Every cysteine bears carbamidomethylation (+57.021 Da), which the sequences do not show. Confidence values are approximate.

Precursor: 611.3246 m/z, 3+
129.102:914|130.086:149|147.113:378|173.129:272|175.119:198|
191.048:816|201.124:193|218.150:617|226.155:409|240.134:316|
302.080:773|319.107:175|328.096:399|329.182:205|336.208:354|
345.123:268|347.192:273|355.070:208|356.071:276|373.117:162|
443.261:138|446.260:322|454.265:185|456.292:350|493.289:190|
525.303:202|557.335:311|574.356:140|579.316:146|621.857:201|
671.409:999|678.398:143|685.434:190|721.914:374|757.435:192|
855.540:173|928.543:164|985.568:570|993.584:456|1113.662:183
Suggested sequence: [+43.0058]-M[+15.9949]QASIEKGGSLPKVEAK
Chance of being right: 0.99
Competing matches: none found
Elemental formula: C77H134N22O27S
Precursor mass error: +0.6 ppm
Intensity explained: 74%
Bond coverage: 14 of 16
Precursor neutral mass: 1830.952 Da
Order not fixed by the main ion series: G9-L11
Ions assigned: 147.113 -> y1 | 218.150 -> y2 | 347.192 -> y3 | 446.260 -> y4 | 574.356 -> y5 | 671.409 -> y6 | 336.208 -> y6^2+ | 928.543 -> y9 | 985.568 -> y10 | 493.289 -> y10^2+ | 1113.662 -> y11 | 557.335 -> y11^2+ | 621.857 -> y12^2+ | 678.398 -> y13^2+ | 721.914 -> y14^2+ | 757.435 -> y15^2+ | 191.048 -> b1 | 319.107 -> b2 | 129.102 -> y1-H2O | 130.086 -> y1-NH3 | 201.124 -> y2-NH3 | 329.182 -> y3-H2O | 302.080 -> b2-NH3 | 373.117 -> b3-NH3 | 226.155 -> internal-PK | 454.265 -> internal-PKVE | 525.303 -> internal-PKVEA

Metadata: Taxonomy: Homo sapiens. Sample conditions: clinical group: histologically normal; time: fetal; material: ovary; extract: basic reversed-phase peptide fractionation; method: basic reversed-phase fractionation, LTQ Orbitrap Elite; fraction: 04. Protease used: trypsin. Frag. method: HCD.